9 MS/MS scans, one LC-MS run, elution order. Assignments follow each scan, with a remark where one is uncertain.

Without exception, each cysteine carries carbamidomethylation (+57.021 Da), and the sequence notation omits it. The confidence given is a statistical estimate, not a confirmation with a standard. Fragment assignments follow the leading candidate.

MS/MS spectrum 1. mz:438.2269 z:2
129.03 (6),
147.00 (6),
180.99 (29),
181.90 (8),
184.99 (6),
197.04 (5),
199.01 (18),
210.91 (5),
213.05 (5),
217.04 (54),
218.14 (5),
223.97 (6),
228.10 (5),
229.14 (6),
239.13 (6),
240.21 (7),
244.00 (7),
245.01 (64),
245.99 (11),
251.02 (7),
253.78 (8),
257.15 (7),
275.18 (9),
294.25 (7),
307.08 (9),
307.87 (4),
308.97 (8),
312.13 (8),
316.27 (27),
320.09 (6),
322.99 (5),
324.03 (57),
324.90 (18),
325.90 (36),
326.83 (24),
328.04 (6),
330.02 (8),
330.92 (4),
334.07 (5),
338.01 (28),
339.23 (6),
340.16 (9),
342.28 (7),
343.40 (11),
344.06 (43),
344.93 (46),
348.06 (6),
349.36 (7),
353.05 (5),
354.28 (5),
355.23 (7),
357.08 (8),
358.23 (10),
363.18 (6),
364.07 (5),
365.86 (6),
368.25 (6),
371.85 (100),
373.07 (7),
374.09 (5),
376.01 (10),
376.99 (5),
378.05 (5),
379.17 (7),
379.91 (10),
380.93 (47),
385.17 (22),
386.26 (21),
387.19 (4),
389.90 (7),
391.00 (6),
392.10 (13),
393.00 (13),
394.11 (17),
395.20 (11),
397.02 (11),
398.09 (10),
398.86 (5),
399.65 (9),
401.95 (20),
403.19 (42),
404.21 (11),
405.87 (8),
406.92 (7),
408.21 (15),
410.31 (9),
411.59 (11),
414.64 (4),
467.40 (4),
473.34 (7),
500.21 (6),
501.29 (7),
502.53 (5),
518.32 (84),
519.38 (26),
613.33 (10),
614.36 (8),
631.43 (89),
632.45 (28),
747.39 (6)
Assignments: {"y1+ +K": 147.00, "y2+ +K": 275.18, "y3+ +Q": 403.19, "y4+ +D": 518.32, "y5+ +I": 631.43, "y5++": 316.27, "y6++ +E": 380.93, "b2+ +DE": 245.01, "b3+ +I": 358.23, "y3-H2O+": 385.17, "y4-NH3+": 501.29, "y5-H2O+": 613.33, "b3-H2O+": 340.16, "a2+": 217.04, "y3+ isotope": 404.21, "y4+ isotope": 519.38, "y5+ isotope": 632.45}
Best hit: DEIDQKK
Estimated probability: 0.98
Next best: nothing close
Intensity explained: 37%; Bonds covered: 6 of 6; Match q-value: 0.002

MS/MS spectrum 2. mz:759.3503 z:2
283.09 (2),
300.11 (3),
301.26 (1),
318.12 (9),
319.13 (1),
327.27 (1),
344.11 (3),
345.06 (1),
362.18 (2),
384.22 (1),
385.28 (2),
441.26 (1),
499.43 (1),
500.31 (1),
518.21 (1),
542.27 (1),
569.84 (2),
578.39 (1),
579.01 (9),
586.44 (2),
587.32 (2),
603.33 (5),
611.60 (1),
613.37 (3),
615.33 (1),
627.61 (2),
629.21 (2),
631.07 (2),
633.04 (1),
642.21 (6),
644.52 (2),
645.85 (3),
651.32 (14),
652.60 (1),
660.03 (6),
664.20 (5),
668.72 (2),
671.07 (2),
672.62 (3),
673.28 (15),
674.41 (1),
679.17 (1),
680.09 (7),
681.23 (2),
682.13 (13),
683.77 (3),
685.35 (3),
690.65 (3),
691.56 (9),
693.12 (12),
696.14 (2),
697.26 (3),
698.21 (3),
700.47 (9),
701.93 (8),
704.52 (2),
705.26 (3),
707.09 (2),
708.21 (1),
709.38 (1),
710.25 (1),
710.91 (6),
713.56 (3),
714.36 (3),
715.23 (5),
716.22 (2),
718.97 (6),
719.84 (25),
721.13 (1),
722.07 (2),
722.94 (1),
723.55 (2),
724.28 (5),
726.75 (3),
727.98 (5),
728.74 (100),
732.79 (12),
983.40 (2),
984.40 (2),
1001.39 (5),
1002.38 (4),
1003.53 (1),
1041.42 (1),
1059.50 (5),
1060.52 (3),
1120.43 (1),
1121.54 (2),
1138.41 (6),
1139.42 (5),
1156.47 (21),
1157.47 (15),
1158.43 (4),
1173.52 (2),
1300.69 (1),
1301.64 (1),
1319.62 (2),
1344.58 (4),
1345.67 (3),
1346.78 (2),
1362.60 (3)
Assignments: none made
Best hit: unidentified

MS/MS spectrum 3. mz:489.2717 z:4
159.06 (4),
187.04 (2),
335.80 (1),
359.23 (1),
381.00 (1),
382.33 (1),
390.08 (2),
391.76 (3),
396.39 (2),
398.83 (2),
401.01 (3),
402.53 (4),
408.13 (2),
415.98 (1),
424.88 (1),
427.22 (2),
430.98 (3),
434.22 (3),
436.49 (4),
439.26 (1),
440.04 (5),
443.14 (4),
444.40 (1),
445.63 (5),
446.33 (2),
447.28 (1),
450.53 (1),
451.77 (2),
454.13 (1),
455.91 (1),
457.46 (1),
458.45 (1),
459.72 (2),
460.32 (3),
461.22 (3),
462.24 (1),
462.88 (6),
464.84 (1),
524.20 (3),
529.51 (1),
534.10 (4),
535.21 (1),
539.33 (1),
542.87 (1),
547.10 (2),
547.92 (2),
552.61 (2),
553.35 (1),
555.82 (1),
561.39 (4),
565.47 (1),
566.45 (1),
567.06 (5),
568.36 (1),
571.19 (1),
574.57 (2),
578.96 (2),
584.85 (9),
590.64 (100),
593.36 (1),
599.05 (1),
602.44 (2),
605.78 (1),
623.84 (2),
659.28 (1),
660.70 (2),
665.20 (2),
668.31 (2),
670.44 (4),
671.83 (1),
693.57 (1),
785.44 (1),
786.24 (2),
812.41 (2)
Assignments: {"y5+": 668.31, "b6+": 670.44}
Best hit: LSKKNVKSDTANLFFEI
Estimated probability: 0.90
Next best: nothing close
Intensity explained: 3%; Bonds covered: 2 of 16

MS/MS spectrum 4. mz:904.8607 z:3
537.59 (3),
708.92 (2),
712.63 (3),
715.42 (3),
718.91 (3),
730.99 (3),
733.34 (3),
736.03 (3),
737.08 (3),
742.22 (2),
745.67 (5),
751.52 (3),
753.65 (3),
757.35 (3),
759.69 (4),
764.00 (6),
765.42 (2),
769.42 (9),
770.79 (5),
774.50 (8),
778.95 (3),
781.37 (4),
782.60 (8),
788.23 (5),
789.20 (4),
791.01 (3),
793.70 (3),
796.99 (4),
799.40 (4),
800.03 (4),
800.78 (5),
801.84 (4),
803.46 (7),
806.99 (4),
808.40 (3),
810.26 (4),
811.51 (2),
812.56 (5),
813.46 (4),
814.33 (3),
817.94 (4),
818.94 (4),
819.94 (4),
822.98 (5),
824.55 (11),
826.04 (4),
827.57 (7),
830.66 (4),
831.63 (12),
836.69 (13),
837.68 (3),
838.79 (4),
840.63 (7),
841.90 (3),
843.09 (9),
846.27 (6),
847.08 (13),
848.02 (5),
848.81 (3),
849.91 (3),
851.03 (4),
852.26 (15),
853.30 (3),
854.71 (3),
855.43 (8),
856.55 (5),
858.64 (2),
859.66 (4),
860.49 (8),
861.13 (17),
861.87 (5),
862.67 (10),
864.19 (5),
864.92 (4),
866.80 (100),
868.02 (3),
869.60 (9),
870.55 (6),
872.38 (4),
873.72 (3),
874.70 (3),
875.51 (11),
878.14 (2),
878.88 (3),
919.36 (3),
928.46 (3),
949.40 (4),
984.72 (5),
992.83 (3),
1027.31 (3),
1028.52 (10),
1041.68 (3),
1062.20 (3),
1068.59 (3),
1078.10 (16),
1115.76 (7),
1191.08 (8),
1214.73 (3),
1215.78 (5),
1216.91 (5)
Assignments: {"y20++": 1028.52, "y21++ +V": 1078.10, "y25+++": 866.80, "b25+++": 875.51}
Best hit: DTVSRVSLKQGAKARNLAARKAITSA
Estimated probability: 0.90
Next best: nothing close
Intensity explained: 23%; Bonds covered: 4 of 25; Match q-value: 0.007

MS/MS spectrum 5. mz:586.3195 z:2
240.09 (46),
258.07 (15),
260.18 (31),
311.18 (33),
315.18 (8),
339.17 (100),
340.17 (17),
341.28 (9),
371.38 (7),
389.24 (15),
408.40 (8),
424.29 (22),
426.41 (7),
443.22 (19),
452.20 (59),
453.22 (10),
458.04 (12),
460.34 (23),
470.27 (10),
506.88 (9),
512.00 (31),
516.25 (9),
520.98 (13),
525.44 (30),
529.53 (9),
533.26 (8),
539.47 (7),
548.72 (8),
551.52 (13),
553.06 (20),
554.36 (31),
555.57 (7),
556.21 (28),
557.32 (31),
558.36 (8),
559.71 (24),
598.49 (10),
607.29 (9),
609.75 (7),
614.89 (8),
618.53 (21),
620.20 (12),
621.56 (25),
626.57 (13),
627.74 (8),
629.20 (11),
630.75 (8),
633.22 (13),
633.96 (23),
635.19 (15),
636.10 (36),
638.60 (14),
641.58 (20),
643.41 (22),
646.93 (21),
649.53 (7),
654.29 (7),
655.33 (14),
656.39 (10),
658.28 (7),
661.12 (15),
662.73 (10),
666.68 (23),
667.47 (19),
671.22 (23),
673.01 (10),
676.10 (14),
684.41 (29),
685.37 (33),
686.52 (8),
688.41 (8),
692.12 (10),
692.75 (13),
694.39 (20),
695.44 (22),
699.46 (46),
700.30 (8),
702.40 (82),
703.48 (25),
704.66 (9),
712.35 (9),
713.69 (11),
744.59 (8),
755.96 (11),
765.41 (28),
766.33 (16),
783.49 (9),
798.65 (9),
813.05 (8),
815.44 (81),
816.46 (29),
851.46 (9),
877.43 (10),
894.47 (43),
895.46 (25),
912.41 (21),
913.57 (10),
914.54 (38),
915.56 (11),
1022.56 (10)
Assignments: none made
Best hit: no confident match

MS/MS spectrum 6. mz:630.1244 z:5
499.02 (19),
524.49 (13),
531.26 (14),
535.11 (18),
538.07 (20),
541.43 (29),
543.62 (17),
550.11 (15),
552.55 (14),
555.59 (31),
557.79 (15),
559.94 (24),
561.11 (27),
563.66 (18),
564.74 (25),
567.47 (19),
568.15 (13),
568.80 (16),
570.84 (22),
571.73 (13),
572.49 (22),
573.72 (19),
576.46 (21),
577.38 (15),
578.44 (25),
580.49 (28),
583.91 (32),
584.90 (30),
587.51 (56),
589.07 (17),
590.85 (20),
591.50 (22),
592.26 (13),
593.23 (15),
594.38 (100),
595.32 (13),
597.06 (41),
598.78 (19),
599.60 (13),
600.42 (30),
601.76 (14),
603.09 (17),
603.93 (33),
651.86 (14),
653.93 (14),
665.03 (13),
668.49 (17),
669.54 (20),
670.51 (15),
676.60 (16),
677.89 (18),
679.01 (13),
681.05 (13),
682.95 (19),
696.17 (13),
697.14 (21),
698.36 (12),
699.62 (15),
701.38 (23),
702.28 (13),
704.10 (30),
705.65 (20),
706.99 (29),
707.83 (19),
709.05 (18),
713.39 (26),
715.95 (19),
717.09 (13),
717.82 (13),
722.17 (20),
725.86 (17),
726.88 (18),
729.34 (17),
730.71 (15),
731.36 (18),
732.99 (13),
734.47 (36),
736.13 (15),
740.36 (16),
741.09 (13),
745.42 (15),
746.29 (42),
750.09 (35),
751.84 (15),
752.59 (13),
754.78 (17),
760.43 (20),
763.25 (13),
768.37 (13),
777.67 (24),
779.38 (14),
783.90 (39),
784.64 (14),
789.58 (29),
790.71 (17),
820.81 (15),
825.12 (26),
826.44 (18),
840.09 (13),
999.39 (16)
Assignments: none made
Best hit: unidentified

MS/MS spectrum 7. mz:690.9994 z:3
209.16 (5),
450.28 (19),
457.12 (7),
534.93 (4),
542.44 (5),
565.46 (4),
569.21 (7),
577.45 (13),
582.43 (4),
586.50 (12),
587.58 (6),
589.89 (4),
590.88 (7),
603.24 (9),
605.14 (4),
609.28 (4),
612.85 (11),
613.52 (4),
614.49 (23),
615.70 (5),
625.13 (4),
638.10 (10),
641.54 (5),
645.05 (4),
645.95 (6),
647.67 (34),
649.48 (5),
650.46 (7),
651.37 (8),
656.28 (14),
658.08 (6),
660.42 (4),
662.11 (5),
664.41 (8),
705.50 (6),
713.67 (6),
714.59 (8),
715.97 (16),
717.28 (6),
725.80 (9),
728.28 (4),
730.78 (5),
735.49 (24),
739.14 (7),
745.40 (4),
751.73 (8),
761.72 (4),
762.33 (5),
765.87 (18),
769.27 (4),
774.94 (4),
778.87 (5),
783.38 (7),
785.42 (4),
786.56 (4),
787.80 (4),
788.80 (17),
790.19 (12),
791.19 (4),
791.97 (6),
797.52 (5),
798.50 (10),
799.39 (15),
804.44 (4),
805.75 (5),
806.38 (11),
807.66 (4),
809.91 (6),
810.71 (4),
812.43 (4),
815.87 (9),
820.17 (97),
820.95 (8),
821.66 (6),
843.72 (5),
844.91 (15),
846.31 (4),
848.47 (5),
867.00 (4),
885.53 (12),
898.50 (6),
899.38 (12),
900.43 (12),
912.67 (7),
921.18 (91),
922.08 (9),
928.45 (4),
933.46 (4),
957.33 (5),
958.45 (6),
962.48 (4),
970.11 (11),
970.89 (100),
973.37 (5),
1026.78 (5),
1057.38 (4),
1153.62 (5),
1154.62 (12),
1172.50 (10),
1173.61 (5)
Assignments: none made
Best hit: unknown

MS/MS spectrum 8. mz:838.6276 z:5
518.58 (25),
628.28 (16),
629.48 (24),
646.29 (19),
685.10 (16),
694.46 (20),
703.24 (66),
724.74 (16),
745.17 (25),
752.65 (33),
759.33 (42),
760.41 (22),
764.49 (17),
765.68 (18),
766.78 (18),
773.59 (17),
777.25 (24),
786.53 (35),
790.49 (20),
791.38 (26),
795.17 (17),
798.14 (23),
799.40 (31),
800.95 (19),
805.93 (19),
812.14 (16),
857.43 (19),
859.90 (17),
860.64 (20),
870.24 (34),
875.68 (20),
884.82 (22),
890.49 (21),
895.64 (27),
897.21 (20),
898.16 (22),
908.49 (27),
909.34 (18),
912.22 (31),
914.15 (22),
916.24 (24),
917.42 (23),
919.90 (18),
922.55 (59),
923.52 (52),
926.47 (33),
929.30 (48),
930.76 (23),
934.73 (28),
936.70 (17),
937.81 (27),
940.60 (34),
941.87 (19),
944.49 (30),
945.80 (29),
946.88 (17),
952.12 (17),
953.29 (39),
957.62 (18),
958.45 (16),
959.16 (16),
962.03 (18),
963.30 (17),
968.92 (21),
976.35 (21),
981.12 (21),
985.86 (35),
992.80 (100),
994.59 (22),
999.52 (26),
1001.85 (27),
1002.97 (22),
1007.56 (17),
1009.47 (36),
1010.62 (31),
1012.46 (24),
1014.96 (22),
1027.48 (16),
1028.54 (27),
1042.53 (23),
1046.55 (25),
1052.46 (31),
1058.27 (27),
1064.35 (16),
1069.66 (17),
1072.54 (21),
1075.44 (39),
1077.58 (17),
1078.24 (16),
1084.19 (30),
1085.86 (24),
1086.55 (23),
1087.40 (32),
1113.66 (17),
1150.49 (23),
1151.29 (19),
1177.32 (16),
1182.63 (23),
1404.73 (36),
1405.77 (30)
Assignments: {"y5+": 646.29, "y6+ +L": 759.33, "y7+ +Y": 922.55, "y12+": 1404.73, "y13++ +V": 752.65, "y26+++": 992.80, "b9+": 999.52, "b10+ +N": 1113.66, "b25+++": 929.30, "b29+++": 1052.46, "y6+ isotope": 760.41, "y12+ isotope": 1405.77}
Best hit: DSSKAIYAYNTPEFWRQIKTAGSAVPANSLYLQKAYH
Estimated probability: 0.90
Next best: nothing close
Intensity explained: 18%; Bonds covered: 9 of 36; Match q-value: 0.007

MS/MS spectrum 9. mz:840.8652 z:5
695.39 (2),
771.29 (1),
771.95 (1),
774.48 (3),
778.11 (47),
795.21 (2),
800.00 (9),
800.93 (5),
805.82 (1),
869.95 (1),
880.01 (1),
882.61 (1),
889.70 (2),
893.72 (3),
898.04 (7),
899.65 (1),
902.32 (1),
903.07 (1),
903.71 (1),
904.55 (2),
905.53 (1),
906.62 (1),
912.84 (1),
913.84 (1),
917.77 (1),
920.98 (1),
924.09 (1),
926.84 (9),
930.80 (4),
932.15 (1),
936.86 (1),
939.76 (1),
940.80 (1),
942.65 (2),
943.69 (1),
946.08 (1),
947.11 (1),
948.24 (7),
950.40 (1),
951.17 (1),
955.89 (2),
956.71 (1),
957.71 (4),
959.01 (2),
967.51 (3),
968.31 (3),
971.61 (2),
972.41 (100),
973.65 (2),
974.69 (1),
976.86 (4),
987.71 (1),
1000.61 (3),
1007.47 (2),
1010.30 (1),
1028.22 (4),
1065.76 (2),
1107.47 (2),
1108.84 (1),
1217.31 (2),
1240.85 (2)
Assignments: none made
Best hit: not identified

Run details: Sample source (organism): Schizosaccharomyces pombe OY26. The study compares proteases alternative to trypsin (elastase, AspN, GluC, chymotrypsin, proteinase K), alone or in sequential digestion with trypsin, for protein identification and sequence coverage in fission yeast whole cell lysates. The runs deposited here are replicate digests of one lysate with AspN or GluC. Digested with Asp-N. Precursors were fragmented using CID; instrument: LTQ Orbitrap Elite. MS2 resolution: low (0.5 m/z tolerance).